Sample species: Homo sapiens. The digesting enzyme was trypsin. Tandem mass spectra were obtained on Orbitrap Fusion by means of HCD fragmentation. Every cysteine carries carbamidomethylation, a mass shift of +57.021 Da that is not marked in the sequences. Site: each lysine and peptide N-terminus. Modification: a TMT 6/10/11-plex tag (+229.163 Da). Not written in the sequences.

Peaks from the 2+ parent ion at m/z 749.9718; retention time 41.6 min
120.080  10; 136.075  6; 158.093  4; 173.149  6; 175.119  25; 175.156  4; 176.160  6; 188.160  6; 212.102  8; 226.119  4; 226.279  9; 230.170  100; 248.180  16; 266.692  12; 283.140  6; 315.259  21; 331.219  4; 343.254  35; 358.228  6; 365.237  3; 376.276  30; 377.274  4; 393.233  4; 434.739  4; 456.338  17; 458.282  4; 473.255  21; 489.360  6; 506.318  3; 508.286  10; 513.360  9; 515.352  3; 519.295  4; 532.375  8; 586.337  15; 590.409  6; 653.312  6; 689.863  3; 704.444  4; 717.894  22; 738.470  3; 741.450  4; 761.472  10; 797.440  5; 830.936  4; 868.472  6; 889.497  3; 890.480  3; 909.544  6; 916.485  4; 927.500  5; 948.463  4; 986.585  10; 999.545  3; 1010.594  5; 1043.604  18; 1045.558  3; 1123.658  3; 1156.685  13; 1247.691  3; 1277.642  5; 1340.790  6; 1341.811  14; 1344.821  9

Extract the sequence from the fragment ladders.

The 2+ precursor ion, m/z 749.9718, has neutral mass 1497.929 Da.

Reading the y ions from the C-terminus, with water plus a proton (19.018) as the start:
y1 376.276: +357.258 = K(+229.16)
y2 489.360: +113.084 = L/I
y3 590.409: +101.049 = T
y4 704.444: +114.035 = N
y5 761.472: +57.028 = G
y7 986.585: +225.113 = a gap, perhaps P + Q
y8 1043.604: +57.019 = G
y9 1156.685: +113.081 = L/I
Remaining mass between the last y ion and MH+: 342.25 = L/I with the terminal +229.16

Series: b; read from: N-terminus; start: a proton (1.007):
b1 343.254: +342.247 = L/I with the terminal +229.16
b2 456.338: +113.084 = L/I
b3 513.360: +57.022 = G
b5 738.470: +225.110 = a gap, perhaps P + Q
b7 909.544: +171.074 = a gap, perhaps G + N
b9 1123.658: +214.114 = a gap, perhaps D + V, or L/I + T
From the final b ion to the whole peptide (MH+ minus water): 357.27 = K(+229.16)

Sequence with mass gaps: LLG{225.110}GNTLK. Leu and Ile weigh the same, so both are written L.

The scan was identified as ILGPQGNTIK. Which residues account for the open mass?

225.110: PQ, 225.111 by calculation
Calculated mass 1497.928 Da; observed 1497.929 Da.

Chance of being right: 99%
Peak labels: cleaved tag at 230.17, int. GPQ at 283.14, a1 at 315.26, b1 at 343.25, y1 at 376.28, b2 at 456.34, y2 at 489.36, b3 at 513.36, y3 at 590.41, y4 at 704.44, b5 at 738.47, y5 at 761.47, b7 at 909.54, y7 at 986.59, y8 at 1043.60, b9 at 1123.66, y9 at 1156.69